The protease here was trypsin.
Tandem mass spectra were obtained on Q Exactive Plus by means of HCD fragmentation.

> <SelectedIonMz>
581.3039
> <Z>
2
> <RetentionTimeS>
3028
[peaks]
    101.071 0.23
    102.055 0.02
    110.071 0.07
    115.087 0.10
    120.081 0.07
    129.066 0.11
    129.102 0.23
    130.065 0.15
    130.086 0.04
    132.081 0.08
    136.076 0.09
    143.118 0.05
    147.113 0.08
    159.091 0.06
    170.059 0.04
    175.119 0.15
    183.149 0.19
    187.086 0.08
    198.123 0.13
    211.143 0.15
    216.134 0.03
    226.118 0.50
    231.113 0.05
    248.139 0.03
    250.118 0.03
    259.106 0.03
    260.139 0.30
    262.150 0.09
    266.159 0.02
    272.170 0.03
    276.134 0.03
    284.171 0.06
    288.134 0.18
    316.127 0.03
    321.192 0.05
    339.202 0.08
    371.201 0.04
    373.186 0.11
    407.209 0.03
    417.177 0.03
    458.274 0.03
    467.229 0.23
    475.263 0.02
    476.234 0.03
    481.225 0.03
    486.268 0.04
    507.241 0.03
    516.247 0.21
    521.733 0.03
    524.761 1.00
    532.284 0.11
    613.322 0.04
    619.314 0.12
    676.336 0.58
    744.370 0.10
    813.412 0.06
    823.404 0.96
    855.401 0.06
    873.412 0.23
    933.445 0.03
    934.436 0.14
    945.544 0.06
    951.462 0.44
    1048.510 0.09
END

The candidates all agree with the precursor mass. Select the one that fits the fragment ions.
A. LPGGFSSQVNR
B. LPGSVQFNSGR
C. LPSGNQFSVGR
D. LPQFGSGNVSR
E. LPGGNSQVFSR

D, i.e. LPQFGSGNVSR. Matched b and y ion counts: 6 for A, 6 for B, 7 for C, 14 for D and 7 for E.

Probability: 99%
Annotated peaks:
y1: 175.119
y2: 262.150
y4: 475.263
y5: 532.284
y6: 619.314
y7: 676.336
y8: 823.404
y9: 951.462
y9^2+: 476.234
y10: 1048.510
y10^2+: 524.761
b2: 211.143
b3: 339.202
b4: 486.268
y9-H2O: 933.445
y9-NH3: 934.436
y9-H2O^2+: 467.229
y10-NH3^2+: 516.247
b3-H2O: 321.192
a2: 183.149
a4: 458.274
internal-PQ-CO: 198.123
internal-PQ: 226.118
internal-QF-CO: 248.139
internal-QF: 276.134
internal-GSGN: 316.127
internal-PQF: 373.186
imm Q: 101.071
imm F: 120.081